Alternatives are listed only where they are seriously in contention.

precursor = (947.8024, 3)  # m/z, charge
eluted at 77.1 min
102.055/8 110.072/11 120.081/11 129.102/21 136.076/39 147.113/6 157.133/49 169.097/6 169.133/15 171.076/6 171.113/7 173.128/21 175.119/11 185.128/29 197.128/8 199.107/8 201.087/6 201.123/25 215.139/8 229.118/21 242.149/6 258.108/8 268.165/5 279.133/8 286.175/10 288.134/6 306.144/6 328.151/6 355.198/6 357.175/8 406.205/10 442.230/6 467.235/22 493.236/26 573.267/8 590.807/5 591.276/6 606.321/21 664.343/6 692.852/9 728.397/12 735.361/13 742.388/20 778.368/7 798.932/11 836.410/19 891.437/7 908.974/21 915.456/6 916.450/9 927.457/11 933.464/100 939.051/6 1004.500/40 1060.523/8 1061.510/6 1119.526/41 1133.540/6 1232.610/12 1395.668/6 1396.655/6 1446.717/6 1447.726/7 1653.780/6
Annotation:
imm. E: 102.055
imm. Y: 136.076
a2: 157.133
internal-AP: 169.097
internal-PT-CO: 171.113
internal-IS-CO: 173.128
y1: 175.119
b2: 185.128
internal-IT-H2O: 197.128
internal-PT: 199.107
internal-IS: 201.123
internal-IT: 215.139
internal-DL: 229.118
internal-LQ: 242.149
b3-H2O: 268.165
b3: 286.175
internal-PTE: 328.151
b4-H2O: 355.198
internal-LQD: 357.175
y4: 406.205
b5-H2O: 442.230
y9++: 467.235
y5: 493.236
b6-H2O: 573.267
b6: 591.276
y6: 606.321
y7: 735.361
y8: 836.410
y16++: 891.437
y9-H2O: 915.456
y9: 933.464
y10: 1004.500
b10: 1060.523
y11: 1119.526
y12: 1232.610
y13: 1395.668
b13: 1446.717
b13 M+1: 1447.726
y15: 1653.780
Peptide: AITSSMLQDLKEEYLDAPTEISSGSR
Certainty: very strong
Modified residues: none; Formula: C120H197N31O46S; Monoisotopic mass: 2840.3750 Da; Explained intensity: 73%; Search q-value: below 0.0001; Observed mass: 2840.385 Da; Order taken from the database: A1-I2, S4-M6, L7-L10, S23-S25

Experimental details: The specimen is from Drosophila melanogaster. The protease here was trypsin. Note that the data were acquired on Q Exactive with HCD fragmentation.